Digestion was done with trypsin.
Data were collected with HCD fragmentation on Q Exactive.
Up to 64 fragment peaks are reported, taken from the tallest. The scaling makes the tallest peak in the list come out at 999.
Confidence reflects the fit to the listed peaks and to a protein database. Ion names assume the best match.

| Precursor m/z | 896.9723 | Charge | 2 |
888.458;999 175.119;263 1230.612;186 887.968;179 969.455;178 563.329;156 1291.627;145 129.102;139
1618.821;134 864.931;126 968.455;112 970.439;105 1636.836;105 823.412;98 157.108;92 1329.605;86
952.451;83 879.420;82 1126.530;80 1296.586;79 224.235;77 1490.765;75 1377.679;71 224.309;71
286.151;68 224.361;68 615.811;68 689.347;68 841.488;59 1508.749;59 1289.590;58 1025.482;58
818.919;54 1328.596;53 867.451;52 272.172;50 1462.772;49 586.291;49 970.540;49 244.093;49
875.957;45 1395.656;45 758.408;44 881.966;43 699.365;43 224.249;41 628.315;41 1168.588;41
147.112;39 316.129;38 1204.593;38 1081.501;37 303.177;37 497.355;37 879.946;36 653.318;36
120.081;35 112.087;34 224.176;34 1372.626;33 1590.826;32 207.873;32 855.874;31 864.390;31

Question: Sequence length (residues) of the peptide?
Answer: Residues: 14.

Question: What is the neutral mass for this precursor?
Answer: Neutral mass: 1791.930 Da; formula: (m/z − 1.00728) × 2.

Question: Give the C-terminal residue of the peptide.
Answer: It is arginine (R).

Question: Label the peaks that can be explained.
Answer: y1 +R at 175.12, y2 +Q at 303.18, y4 +FI at 563.33, y6 +ME at 823.41, y7 +E at 952.45, y8 +E at 1081.50, y10 +SQ at 1296.59, y11 +V at 1395.66, y12 +L at 1508.75, y13 +K at 1636.84, y13^2 at 818.92, b4 at 497.36, b7 +SQE at 841.49, b10 +EME at 1230.61, b10^2 at 615.81, b11 +F at 1377.68, b11^2 at 689.35, b12 +I at 1490.77, b13 +Q at 1618.82, y1-18 at 157.11, y2-17 at 286.15, a12 at 1462.77, a13 at 1590.83, p-18^2 at 887.97, p-17^2 at 888.46, immonium R-17 at 112.09, immonium F at 120.08

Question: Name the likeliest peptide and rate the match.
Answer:
1) RKLVSQEEMEFIQR (99%)